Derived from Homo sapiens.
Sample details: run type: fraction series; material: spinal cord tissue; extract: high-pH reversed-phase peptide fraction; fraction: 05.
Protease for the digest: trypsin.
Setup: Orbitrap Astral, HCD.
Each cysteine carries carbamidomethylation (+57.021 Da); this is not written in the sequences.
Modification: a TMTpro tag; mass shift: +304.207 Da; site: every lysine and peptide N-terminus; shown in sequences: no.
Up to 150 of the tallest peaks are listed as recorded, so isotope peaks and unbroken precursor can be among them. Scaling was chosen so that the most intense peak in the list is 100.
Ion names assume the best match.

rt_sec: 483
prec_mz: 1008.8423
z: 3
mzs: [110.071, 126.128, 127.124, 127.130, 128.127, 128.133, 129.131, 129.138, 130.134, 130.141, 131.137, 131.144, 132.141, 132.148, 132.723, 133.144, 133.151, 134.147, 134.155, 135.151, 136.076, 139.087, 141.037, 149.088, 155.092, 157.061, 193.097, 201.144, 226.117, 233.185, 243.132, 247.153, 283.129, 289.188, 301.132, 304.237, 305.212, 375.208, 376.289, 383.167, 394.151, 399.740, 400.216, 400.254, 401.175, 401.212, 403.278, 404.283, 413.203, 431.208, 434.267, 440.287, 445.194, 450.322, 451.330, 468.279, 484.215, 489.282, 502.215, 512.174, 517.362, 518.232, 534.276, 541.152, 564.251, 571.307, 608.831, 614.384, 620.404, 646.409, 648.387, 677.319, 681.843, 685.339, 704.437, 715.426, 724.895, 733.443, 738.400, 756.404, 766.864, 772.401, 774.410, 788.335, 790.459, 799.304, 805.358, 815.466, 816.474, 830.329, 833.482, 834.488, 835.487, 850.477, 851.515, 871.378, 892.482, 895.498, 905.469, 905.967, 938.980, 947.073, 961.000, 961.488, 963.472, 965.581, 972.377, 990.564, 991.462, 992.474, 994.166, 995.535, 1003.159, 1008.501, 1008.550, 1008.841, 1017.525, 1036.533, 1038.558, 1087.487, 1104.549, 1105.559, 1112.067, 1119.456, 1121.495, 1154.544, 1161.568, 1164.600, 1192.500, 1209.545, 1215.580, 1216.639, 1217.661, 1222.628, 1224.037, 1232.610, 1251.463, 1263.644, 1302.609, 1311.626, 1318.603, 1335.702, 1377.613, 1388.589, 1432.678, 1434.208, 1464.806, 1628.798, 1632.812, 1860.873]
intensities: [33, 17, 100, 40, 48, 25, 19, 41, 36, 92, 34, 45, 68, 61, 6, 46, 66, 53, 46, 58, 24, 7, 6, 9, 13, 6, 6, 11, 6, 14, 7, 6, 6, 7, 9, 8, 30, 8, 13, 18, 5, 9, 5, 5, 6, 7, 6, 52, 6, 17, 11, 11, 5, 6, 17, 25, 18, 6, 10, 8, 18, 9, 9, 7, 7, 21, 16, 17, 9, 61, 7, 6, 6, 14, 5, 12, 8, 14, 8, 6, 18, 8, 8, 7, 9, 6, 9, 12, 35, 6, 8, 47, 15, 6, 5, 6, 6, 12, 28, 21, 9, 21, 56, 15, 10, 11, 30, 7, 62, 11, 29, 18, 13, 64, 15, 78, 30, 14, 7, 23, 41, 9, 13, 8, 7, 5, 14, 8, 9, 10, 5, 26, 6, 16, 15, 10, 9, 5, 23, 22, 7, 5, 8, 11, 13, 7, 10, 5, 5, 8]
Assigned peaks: y_2 614.384, y_3 774.410, y_5 991.462, y_6 1104.549, y_7 1232.610, y_8 2+ 685.339, y_9 2+ 766.864, b_1 404.283, b_2 517.362, b_3 646.409, b_4 733.443, b_5 834.488, b_9 1216.639, b_14 2+ 961.000, b_15 2+ 1017.525, y_3-H2O 756.404, y_7-NH3 1215.580, y_10-NH3 1628.798, y_19-NH3 2+ 1302.609, b_4-H2O 715.426, b_5-H2O 816.474, a_1 376.289, prec-NH3 3+ 1003.159, prec 3+ 1008.841, int. LE 243.132, int. PNNG 383.167, int. GCCY 541.152, immonium H 110.071, immonium Y 136.076, whole tag 305.212, reporter ion 126.128, reporter ion 127.124, reporter ion 127.130, reporter ion 128.127, reporter ion 128.133, reporter ion 129.131, reporter ion 129.138, reporter ion 130.134, reporter ion 130.141, reporter ion 131.137, reporter ion 131.144, reporter ion 132.141, reporter ion 132.148, reporter ion 133.144, reporter ion 133.151, reporter ion 134.147, reporter ion 134.155, reporter ion 135.151, b_5 isotope 835.487, y_5 isotope 992.474, y_6 isotope 1105.559
Best match: VLESTPNNGYLYHQIGCCYK 0.99
Mods: only the fixed ones
Chemical formula: C122[13C]14H208N30[15N]4O39S2
Explained intensity: 62%
Bond coverage: 13 of 19
Species: Homo sapiens